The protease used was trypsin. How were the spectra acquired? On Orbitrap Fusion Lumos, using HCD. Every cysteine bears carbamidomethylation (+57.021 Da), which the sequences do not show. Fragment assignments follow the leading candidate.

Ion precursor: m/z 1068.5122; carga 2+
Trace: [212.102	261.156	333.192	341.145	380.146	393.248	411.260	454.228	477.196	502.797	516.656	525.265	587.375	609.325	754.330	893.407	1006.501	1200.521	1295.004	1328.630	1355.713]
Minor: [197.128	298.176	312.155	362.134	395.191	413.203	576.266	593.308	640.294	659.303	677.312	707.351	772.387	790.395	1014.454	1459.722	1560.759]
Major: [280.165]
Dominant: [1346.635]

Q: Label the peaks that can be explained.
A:
y2 +WK: 333.192
y4 +PY: 593.308
y5 +N: 707.351
y7 +AD: 893.407
y8 +I: 1006.501
y12: 1346.635
y13 +I: 1459.722
y14 +T: 1560.759
b3 +YTD: 380.146
b4 +P: 477.196
b5 +V: 576.266
b6 +T: 677.312
b7 +I: 790.395
y12-H2O: 1328.630
b3-H2O: 362.134
b6-H2O: 659.303
b7-H2O: 772.387
internal PV: 197.128
internal NP: 212.102
internal PVT-H2O: 280.165
internal PVT: 298.176
internal DPV: 312.155
internal PAGD: 341.145
internal PVTI: 411.260
internal TDPV: 413.203
internal PAGDI: 454.228
internal PAGDIA: 525.265

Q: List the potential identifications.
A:
#1 YTDPVTIPAGDIADNPYWK, 0.90

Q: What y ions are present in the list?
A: y2, y4, y5, y7, y8, y12, y13 and y14.